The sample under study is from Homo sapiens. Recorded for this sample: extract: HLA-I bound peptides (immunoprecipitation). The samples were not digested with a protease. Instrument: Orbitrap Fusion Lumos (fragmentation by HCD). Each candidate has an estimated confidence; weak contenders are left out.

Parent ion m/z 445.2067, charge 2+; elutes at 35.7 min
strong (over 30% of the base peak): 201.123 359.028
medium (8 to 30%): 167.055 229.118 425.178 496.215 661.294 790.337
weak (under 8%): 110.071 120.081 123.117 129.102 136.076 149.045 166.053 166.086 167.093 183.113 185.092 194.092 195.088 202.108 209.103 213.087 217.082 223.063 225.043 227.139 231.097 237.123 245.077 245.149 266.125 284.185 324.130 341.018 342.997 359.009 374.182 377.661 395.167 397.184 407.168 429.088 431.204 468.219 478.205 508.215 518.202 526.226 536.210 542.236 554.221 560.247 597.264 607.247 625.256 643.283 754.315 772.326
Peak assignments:
ion	m/z
y1	166.086
y2	237.123
y3	374.182
y4	431.204
y5	560.247
y6	661.294
y7	790.337
b2	229.118
y5-18	542.236
y6-18	643.283
y7-18	772.326
a2	201.123
internal-GHA	266.125
internal-EGH	324.130
internal-EGHA	395.167
internal-TEGH	425.178
immonium H	110.071
immonium F	120.081
Likeliest peptide: VETEGHAF, firm
PTMs: none
Error: +1.2 ppm
Bonds covered: 7 of 7
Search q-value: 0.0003
Protein: Ferric-chelate reductase 1 (FRRS1, Q6ZNA5)
Precursor neutral mass: 888.399 Da